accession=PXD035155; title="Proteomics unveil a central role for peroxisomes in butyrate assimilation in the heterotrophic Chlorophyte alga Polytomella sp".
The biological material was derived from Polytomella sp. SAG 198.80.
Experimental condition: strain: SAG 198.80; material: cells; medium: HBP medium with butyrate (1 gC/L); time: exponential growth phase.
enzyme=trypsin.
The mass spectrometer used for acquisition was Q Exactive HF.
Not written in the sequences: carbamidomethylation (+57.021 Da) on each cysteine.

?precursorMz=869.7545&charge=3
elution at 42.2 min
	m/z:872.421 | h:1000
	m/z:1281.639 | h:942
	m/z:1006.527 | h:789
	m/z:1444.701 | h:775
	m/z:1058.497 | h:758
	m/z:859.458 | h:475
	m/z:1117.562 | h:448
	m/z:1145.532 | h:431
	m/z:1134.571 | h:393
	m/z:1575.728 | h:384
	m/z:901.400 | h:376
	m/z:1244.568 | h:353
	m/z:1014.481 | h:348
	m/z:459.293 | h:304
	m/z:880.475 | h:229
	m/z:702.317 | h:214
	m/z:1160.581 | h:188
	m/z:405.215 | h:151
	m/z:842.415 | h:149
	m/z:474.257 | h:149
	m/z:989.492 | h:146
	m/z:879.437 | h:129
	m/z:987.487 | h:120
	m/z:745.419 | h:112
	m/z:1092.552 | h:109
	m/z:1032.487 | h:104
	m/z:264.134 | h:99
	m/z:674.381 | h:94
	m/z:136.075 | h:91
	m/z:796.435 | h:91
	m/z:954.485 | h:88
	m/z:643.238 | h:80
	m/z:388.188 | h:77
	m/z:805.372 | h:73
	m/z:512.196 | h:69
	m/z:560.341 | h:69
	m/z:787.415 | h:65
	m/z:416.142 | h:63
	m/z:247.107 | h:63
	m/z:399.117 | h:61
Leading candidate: QYLVQDGDIMYFQFNANTPSKK
Confidence in the match: high
Competing matches: nothing close
Chemical formula: C118H175N29O36S; Calculated monoisotopic mass: 2606.2475 Da; Error: -2.2 ppm; Intensity explained: 59%; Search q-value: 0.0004; Protein: Obg-like ATPase homolog (PPAR00522_LOCUS8936, A0A7S0UYI7); Protein positions: 381-402; Measured neutral mass: 2606.242 Da; Order not shown by the fragments: Q1-L3, V4-I9, P19-K22
Ions assigned: 459.293 -> y4, 560.341 -> y5, 674.381 -> y6, 745.419 -> y7, 859.458 -> y8, 1006.527 -> y9, 1134.571 -> y10, 1281.639 -> y11, 1444.701 -> y12, 405.215 -> b3, 1032.487 -> b9, 989.492 -> y9-NH3, 1117.562 -> y10-NH3, 388.188 -> b3-NH3, 901.400 -> b8-H2O, 1014.481 -> b9-H2O, 1145.532 -> b10-H2O, 264.134 -> a2, 416.142 -> internal QDGD, 136.075 -> immonium Y